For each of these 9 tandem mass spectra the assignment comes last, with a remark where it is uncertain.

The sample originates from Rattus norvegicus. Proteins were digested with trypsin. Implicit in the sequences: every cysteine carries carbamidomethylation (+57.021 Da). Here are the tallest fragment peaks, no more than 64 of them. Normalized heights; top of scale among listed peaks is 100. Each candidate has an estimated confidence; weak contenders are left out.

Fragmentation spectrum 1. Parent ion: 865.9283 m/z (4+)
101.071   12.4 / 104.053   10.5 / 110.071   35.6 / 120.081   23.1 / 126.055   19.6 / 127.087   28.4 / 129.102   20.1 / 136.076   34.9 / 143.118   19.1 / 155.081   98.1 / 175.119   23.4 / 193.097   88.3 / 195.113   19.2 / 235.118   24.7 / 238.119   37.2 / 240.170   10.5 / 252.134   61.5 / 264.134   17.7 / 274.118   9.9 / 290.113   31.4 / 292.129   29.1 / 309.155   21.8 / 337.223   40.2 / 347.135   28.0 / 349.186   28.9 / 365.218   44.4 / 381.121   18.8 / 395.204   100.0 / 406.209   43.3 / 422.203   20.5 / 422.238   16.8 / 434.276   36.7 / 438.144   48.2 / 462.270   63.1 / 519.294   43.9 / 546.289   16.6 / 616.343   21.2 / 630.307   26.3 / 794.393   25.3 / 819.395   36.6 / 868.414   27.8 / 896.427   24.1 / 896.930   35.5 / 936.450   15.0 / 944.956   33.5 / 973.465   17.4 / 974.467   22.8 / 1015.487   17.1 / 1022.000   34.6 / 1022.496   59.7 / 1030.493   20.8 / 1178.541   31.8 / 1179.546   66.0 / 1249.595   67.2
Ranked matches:
- QYM(ox)PPPGLPGPPGLPGPPGPPGHPHFASSIDYGR	leaning
Matched peaks:
395.204	y3
1249.595	y11
462.270	internal-PPPGL
252.134	internal-PPG
1022.496	y20^2 iso1
365.218	internal-PPGL
519.294	internal-PPGLPG
406.209	internal-PGPPG
819.395	y15^2
110.071	imm. H
896.930	y17^2 iso1
136.076	imm. Y
1022.000	y20^2
944.956	y18^2
292.129	b2
349.186	internal-PPPG
868.414	y8
630.307	y18^3
896.427	y17^2
175.119	y1
120.081	imm. F
309.155	internal-GPPG
264.134	a2
973.465	y19^2
1015.487	y9
422.238	internal-PGLPG
936.450	y18-NH3^2
101.071	a1
104.053	imm. M
274.118	b2-H2O

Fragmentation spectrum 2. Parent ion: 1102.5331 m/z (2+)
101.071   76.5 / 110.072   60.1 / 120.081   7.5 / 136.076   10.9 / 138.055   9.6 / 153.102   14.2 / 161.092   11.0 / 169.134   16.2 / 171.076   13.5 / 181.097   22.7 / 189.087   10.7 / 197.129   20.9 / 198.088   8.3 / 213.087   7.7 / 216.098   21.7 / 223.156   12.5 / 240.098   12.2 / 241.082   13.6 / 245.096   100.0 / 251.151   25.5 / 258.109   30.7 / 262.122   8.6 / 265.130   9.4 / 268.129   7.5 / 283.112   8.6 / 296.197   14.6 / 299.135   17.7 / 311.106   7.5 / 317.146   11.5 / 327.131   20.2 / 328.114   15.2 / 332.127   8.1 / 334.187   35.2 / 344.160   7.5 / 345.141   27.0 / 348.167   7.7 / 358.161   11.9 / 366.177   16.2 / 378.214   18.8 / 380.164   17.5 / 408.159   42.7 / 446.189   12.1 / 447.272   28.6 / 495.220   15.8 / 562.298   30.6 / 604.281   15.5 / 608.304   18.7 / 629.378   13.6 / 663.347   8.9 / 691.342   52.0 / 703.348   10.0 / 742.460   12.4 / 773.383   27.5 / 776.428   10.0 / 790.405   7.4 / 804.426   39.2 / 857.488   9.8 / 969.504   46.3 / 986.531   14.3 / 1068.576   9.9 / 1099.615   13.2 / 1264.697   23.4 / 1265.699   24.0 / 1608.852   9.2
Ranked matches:
- TSQESPM(ox)YPVVPVHLDEIF	fairly confident
Elemental formula: C100H150N22O32S
Matched peaks:
101.071	imm. Q
110.072	imm. H
691.342	internal-PVHLDE
969.504	y8
408.159	internal-PM(ox)Y
334.187	internal-PVH
562.298	internal-PVHLD
447.272	internal-PVHL
773.383	y6
345.141	internal-SQE
1265.699	y11 iso1
1264.697	y11
327.131	internal-SQE-H2O
299.135	b3-H2O
366.177	internal-HLD
495.220	internal-HLDE
604.281	internal-PM(ox)YPV
296.197	internal-PVV
629.378	internal-PVVPVH
171.076	b2-H2O
446.189	b4
358.161	internal-LDE
317.146	b3
161.092	a2
136.076	imm. Y
189.087	b2
703.348	internal-PM(ox)YPVV
1068.576	y9
332.127	internal-SPM(ox)
120.081	imm. F

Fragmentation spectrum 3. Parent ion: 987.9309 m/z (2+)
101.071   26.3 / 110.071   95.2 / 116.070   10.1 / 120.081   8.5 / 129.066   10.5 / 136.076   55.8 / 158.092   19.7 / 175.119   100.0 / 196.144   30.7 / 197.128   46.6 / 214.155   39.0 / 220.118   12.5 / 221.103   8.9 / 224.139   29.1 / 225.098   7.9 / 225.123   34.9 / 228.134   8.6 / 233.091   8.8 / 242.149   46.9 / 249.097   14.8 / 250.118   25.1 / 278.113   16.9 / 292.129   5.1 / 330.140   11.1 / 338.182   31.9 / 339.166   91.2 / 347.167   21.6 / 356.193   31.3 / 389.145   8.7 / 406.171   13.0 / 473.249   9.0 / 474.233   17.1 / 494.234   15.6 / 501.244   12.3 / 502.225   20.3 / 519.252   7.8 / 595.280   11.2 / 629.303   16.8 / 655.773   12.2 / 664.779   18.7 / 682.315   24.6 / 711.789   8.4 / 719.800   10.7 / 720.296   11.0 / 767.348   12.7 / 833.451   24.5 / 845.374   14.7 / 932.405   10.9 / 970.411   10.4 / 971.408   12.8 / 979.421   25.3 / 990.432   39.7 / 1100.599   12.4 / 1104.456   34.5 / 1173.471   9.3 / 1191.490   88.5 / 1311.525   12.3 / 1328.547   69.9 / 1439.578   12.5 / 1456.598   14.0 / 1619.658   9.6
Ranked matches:
- QLNYQHSDGSYSTFGDR	confident
Elemental formula: C84H119N25O31
Matched peaks:
175.119	y1
110.071	imm. H
339.166	b3-NH3
1191.490	y11
1328.547	y12
136.076	imm. Y
242.149	b2
214.155	a2
225.123	b2-NH3
1104.456	y10
338.182	b3-H2O
356.193	b3
224.139	b2-H2O
101.071	a1
979.421	precursor-NH3^2
250.118	internal-NY-CO
682.315	y6
347.167	y3
502.225	b4-NH3
158.092	y1-NH3
664.779	y12^2
278.113	internal-NY
629.303	b5-H2O
494.234	y4
845.374	y7
1456.598	y13
406.171	internal-NYQ
971.408	y9-H2O
767.348	b6-NH3
1439.578	y13-NH3
1311.525	y12-NH3
501.244	b4-H2O
655.773	y12-H2O^2
595.280	y5
330.140	y3-NH3
720.296	y13-NH3^2
932.405	y8
719.800	y13-H2O^2
1619.658	y14
1173.471	y11-H2O
228.134	internal-LN
120.081	imm. F
225.098	internal-HS
519.252	b4
292.129	internal-YQ

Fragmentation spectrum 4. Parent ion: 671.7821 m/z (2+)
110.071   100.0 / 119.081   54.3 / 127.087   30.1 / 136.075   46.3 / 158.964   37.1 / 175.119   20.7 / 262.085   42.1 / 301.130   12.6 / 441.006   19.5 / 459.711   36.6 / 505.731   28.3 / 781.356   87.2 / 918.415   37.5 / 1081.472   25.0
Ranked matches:
- TCYHGNGQSYR	fairly confident
Elemental formula: C55H79N19O19S
Matched peaks:
110.071	imm. H
781.356	y7
136.075	imm. Y
262.085	b2
918.415	y8
459.711	y8^2
1081.472	y9
175.119	y1
301.130	internal-YH

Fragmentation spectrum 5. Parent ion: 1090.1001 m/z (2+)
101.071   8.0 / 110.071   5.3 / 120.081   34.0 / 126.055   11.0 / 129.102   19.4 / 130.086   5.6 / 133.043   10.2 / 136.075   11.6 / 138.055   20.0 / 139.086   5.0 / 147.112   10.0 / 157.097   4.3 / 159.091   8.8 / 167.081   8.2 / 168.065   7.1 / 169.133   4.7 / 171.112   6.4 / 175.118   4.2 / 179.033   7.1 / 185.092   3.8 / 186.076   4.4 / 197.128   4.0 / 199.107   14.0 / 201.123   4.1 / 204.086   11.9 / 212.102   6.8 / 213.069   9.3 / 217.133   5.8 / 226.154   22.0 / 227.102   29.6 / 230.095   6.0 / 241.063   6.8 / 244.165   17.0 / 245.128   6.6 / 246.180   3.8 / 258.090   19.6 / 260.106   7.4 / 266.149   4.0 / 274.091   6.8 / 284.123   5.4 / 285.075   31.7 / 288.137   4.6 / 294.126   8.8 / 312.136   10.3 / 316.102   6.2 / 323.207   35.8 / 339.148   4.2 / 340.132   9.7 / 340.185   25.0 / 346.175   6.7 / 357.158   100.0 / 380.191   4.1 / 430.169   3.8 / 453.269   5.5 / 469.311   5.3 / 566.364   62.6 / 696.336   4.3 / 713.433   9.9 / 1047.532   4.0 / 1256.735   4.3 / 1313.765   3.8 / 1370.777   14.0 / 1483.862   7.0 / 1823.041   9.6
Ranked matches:
- CPVPELLGGPSVFIFPPKPK	confident
Elemental formula: C105H163N23O25S
Matched peaks:
357.158	b3
566.364	y5
323.207	internal-PPK
120.081	imm. F
227.102	internal-PE
340.185	internal-PEL
226.154	y2-H2O
258.090	b2
129.102	y1-H2O
244.165	y2
199.107	internal-PE-CO
1370.777	y13
133.043	a1
147.112	y1
713.433	y6
1823.041	y17
167.081	internal-PS-H2O
1483.862	y14
212.102	internal-GGP
245.128	internal-FP
171.112	internal-LG
230.095	a2
217.133	internal-FP-CO
130.086	y1-NH3
453.269	internal-PELL
469.311	y4
169.133	internal-PV-CO
696.336	b6
157.097	internal-PS-CO
1256.735	y11
339.148	b3-H2O
197.128	internal-PV
1313.765	y12
185.092	internal-PS

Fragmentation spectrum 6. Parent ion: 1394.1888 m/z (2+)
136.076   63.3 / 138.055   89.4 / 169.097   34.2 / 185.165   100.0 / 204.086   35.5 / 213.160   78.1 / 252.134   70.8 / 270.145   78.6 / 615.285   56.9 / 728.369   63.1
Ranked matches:
- VLVDPATYGQFYGGDSYIILYNYR	tentative
Matched peaks:
185.165	a2
270.145	internal-PAT
213.160	b2
252.134	internal-PAT-H2O
136.076	imm. Y
728.369	y5
615.285	y4
169.097	internal-PA

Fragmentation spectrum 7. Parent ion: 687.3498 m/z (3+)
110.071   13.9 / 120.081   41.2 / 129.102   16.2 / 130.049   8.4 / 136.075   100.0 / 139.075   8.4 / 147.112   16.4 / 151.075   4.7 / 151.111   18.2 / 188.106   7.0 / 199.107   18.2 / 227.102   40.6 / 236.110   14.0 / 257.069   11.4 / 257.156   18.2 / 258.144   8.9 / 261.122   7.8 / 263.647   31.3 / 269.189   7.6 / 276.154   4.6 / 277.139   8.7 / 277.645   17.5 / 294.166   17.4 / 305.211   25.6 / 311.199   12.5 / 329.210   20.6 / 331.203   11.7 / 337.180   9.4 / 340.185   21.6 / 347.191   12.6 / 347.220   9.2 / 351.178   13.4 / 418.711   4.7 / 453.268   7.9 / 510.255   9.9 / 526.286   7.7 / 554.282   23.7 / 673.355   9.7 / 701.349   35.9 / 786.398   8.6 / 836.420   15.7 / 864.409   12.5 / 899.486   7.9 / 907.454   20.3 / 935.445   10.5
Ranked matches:
- RHPYFYAPELLYYAEK	confident
Elemental formula: C101H138N22O25
Matched peaks:
136.075	imm. Y
120.081	imm. F
227.102	internal-PE
701.349	b5
554.282	b4
340.185	internal-PEL
907.454	a7
199.107	internal-PE-CO
277.645	b4^2
294.166	b2
147.112	y1
129.102	y1-H2O
836.420	a6
110.071	imm. H
351.178	b5^2
347.191	y3
864.409	b6
935.445	b7
510.255	y4
673.355	a5
258.144	y2-H2O
277.139	b2-NH3
786.398	y6
139.075	b2-NH3^2
899.486	y7
453.268	internal-PELL
261.122	internal-PY
526.286	a4
276.154	y2

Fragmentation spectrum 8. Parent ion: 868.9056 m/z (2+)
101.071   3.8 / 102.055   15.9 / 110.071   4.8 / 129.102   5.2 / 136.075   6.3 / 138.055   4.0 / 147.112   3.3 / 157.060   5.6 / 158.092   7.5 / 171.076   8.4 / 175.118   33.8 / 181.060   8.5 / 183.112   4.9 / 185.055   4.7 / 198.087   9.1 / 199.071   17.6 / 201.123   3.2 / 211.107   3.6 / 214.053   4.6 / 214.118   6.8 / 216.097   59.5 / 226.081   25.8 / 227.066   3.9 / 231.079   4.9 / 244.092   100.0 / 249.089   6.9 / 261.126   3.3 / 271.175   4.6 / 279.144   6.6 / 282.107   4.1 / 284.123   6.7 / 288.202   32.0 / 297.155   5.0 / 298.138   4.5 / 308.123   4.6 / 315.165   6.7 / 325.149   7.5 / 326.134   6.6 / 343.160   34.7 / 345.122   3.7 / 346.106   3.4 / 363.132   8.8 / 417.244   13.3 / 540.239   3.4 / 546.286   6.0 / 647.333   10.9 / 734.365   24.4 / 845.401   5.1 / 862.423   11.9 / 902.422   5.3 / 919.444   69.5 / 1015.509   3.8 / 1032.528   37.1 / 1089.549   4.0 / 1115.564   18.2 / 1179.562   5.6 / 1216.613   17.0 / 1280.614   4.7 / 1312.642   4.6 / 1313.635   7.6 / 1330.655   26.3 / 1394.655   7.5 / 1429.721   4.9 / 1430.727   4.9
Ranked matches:
- NEVNTM(ox)LGQSTEELR	confident
Elemental formula: C69H117N21O29S
Matched peaks:
244.092	b2
919.444	y8
216.097	a2
1032.528	y9
343.160	b3
175.118	y1
288.202	y2
1330.655	y12-CH4SO
226.081	b2-H2O
734.365	y6
1115.564	y10-CH4SO
1216.613	y11-CH4SO
102.055	imm. E
417.244	y3
862.423	y7
647.333	y5
363.132	internal-NTM(ox)
325.149	b3-H2O
158.092	y1-NH3
1394.655	y12
249.089	internal-TM(ox)
214.118	internal-VN
315.165	a3
326.134	b3-NH3
546.286	y4
1179.562	y10
902.422	y8-NH3
845.401	y7-NH3
1429.721	y13-CH4SO
1430.727	y13-CH4SO iso1
231.079	internal-TM(ox)-H2O
1280.614	y11
271.175	y2-NH3
227.066	b2-NH3
1015.509	y9-NH3
101.071	imm. Q
345.122	internal-NTM(ox)-H2O
540.239	b5-H2O
261.126	internal-M(ox)L

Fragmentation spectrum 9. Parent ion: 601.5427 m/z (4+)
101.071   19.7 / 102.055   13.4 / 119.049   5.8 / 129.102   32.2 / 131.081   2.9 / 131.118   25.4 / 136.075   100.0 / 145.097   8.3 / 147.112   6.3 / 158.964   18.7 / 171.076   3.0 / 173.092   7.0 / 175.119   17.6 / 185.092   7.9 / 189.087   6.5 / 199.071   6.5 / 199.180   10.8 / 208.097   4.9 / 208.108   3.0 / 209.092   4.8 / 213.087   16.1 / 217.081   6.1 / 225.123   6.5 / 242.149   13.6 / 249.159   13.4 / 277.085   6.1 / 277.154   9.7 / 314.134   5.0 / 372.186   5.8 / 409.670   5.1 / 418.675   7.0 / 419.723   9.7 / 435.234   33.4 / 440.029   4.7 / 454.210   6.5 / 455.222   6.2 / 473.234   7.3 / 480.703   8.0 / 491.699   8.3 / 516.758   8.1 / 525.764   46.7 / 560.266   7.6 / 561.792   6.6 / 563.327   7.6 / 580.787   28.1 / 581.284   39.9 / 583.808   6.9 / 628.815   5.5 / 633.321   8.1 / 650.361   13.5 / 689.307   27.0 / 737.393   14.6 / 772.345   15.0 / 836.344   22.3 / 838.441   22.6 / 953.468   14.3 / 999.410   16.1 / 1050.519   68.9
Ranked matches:
- KGGETSEM(ox)YLIQPDTSSKPYR	confident
Elemental formula: C103H163N27O37S
Matched peaks:
136.075	imm. Y
1050.519	y9
525.764	y9^2
581.284	y10-NH3^2
435.234	y3
580.787	y10-H2O^2
689.307	b7
838.441	y7
836.344	b8
101.071	imm. Q
175.119	y1
213.087	internal-PD
999.410	b9
772.345	b8-CH4SO
737.393	y6
953.468	y8
242.149	internal-IQ
650.361	y5
102.055	imm. E
249.159	internal-YL-CO
419.723	y7^2
277.154	internal-YL
516.758	y9-H2O^2
185.092	internal-PD-CO
563.327	y4
560.266	b6
473.234	b5
418.675	b8^2
199.071	internal-SE-H2O
189.087	internal-TS
455.222	b5-H2O
217.081	internal-SE
277.085	internal-EM(ox)
372.186	b4
409.670	b8-H2O^2
314.134	internal-PDT
171.076	internal-TS-H2O